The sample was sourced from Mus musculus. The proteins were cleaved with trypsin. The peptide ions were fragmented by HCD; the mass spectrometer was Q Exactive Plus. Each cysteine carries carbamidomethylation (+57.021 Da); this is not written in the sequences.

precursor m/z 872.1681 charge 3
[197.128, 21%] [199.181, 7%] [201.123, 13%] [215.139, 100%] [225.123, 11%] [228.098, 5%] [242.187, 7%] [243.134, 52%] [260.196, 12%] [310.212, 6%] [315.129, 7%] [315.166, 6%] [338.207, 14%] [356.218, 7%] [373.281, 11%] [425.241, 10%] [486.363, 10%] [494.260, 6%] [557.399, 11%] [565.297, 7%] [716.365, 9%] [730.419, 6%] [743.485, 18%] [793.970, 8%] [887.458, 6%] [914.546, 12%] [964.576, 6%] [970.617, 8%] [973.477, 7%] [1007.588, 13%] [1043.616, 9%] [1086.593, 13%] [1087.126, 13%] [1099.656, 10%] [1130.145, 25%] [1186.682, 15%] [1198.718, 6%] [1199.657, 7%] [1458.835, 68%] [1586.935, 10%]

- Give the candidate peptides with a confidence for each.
  * EIISSASVAGLKPYVENIWALLLK (99%)

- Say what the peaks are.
  201.123: internal IS
215.139: a(2)
225.123: b(2)-H2O
242.187: y(2)-H2O
243.134: b(2)
260.196: y(2)
315.166: internal SVAG
338.207: b(3)-H2O
356.218: b(3)
373.281: y(3)
425.241: b(4)-H2O
486.363: y(4)
557.399: y(5)
716.365: internal PYVENI
743.485: y(6)
793.970: y(13) 2+
914.546: y(16) 2+
970.617: y(8)
1007.588: y(18) 2+
1099.656: y(9)
1130.145: y(21) 2+
1186.682: y(22) 2+
1198.718: y(10)
1458.835: y(12)
1586.935: y(13)

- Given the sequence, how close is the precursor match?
  The theoretical m/z is 872.1667, which gives an error of +1.6 ppm.

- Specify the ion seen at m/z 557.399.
  mz=557.399; ion=y(5); description=the last 5 residues (ALLLK), charge 1+